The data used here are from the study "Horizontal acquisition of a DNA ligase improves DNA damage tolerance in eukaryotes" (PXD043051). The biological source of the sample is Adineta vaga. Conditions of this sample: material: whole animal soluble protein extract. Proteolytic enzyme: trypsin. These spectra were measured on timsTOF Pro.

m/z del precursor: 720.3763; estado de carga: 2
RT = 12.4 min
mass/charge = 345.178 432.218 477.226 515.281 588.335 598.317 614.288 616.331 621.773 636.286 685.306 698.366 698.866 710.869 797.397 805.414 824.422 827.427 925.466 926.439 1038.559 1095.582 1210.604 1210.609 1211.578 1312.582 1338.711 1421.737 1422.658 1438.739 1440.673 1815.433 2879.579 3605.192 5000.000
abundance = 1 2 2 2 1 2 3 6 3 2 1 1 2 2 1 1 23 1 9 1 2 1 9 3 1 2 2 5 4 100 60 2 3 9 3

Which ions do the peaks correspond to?
b3 = 345.18, y4 = 477.23, b5 = 515.28, a6 = 588.34, b6-H2O = 598.32, y5 = 614.29, b6 = 616.33, y7 = 824.42, y8 = 925.47, y9 = 1038.56, y10 = 1095.58, y11 = 1210.60, y12 = 1338.71

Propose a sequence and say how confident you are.
TKDGLTPLHC(cam)AAR
Estimated probability: 99%
Alternatives: none found

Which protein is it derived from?
Ankyrin (EDS130_LOCUS17704, A0A814KWN2, Adineta ricciae), residues 281 to 293 (other genes whose proteins hold it: 23).